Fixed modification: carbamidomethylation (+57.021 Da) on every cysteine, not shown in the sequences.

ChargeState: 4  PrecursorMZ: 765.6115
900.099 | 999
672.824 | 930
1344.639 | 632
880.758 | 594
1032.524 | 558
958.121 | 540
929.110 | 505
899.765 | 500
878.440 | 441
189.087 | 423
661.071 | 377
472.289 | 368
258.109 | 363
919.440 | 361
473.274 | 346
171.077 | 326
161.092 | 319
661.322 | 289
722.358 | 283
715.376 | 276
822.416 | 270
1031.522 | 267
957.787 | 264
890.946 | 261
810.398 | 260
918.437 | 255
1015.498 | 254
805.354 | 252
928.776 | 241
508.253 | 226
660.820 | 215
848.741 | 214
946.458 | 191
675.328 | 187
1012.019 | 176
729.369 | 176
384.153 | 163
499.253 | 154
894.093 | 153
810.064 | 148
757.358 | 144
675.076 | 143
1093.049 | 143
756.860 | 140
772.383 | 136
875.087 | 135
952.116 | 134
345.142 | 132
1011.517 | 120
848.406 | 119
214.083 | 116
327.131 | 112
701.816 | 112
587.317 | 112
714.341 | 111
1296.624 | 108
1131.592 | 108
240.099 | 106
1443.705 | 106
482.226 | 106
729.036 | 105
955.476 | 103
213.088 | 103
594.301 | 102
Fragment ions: y4 at 472.289, y5 +D at 587.317, y6 +Q at 715.376, y7 +Y at 878.440, y8 +H at 1015.498, y8^2+ at 508.253, y11 +PTM at 1344.639, y11^2+ at 672.824, y12 +V at 1443.705, y12^2+ at 722.358, y14^2+ +SI at 822.416, y15^2+ +H at 890.946, y15^3+ at 594.301, y17^2+ +LQ at 1011.517, y18^2+ +Y at 1093.049, y18^3+ at 729.036, y20^3+ +NE at 810.064, y21^3+ +D at 848.406, y22^3+ +P at 880.758, y23^3+ +G at 899.765, y24^3+ +S at 928.776, y25^3+ +S at 957.787, b2 +ST at 189.087, y8-18^2+ at 499.253, y16-17^2+ at 946.458, b2-18 at 171.077, b3-18 at 258.109, b4-18 at 345.142, a2 at 161.092, internal PD at 213.088, internal PDN at 327.131, internal GPDN at 384.153, y18^3+ isotope at 729.369, y20^3+ isotope at 810.398, y21^3+ isotope at 848.741, y23^3+ isotope at 900.099, y24^3+ isotope at 929.110, y25^3+ isotope at 958.121, y17^2+ isotope at 1012.019
Best hit: STSSGPDNEYLQHSIVPTMHYQDSLPR
P(correct): 0.99
Mods: none; Molecular formula: C131H199N37O46S; Precursor error: +2.6 ppm; Share of listed intensity explained: 70%; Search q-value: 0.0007; Protein match: Carnitine O-palmitoyltransferase 2, mitochondrial (Cpt2, G3GTN3); Location: 26-52; Taxon: Cricetulus griseus; Order not shown by the fragments: S1-T2, N8-E9, L11-Q12, S14-I15, P17-M19, S24-R27

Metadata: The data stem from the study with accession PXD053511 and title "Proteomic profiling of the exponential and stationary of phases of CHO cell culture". The material is from Cricetulus griseus. Cells treated briefly with cycloheximide, pelleted, RIPA lysis with sonication, semi-automated SP3 tryptic digestion; nano-LC C18 (50 cm PepMap) 140 min gradient, Orbitrap Eclipse positive-mode DDA with HCD, Orbitrap MS2. Digestion of the proteins employed trypsin. The mass spectrometer used was Orbitrap Eclipse, with HCD as the fragmentation method.